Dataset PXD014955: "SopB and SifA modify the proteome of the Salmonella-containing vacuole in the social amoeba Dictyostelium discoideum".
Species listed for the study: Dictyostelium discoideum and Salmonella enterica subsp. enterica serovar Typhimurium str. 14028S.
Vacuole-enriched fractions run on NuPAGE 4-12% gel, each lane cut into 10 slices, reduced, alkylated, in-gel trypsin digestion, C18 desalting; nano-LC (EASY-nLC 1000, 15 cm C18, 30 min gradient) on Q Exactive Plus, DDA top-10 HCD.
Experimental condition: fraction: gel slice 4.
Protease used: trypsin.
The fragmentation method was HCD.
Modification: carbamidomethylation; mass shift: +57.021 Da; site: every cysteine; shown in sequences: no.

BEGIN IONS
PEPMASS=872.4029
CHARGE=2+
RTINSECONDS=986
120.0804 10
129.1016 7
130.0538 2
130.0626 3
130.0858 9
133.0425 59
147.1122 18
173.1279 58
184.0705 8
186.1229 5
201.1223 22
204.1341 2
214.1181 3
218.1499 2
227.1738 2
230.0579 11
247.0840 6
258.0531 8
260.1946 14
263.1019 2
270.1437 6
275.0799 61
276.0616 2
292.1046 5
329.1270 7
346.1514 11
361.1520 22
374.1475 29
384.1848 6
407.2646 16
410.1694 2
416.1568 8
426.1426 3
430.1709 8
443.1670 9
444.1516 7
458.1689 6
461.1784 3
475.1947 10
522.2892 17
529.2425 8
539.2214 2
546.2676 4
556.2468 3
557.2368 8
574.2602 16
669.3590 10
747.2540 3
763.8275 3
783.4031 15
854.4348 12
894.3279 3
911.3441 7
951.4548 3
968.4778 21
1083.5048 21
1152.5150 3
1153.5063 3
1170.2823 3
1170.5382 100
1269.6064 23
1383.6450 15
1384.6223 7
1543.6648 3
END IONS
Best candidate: SICNVSDNANFDFIK, probability 99%
Mods: only the fixed ones
Elemental formula: C75H114N20O26S
Precursor error: -1.2 ppm
Bonds covered: 13 of 14
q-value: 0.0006
Interpreted peaks: 1170.5382: y10 | 275.0799: internal-CN | 133.0425: Imm-C(cam) | 173.1279: a2 | 374.1475: internal-CNV | 1269.6064: y11 | 361.1520: b3 | 201.1223: b2 | 1083.5048: y9 | 968.4778: y8 | 147.1122: y1 | 522.2892: y4 | 574.2602: b5 | 407.2646: y3 | 783.4031: y6 | 1383.6450: y12 | 260.1946: y2 | 854.4348: y7 | 475.1947: b4 | 120.0804: Imm-F | 669.3590: y5 | 130.0858: y1-NH3 | 557.2368: b5-NH3 | 129.1016: y1-H2O | 247.0840: internal-CN-CO | 458.1689: b4-NH3 | 186.1229: internal-NV-CO | 546.2676: a5 | 1543.6648: y13 | 1153.5063: y10-NH3 | 763.8275: y13-NH3^2+ | 214.1181: internal-NV | 556.2468: b5-H2O | 1152.5150: y10-H2O | 461.1784: internal-CNVS | 951.4548: y8-NH3 | 263.1019: internal-FD | 410.1694: internal-FDF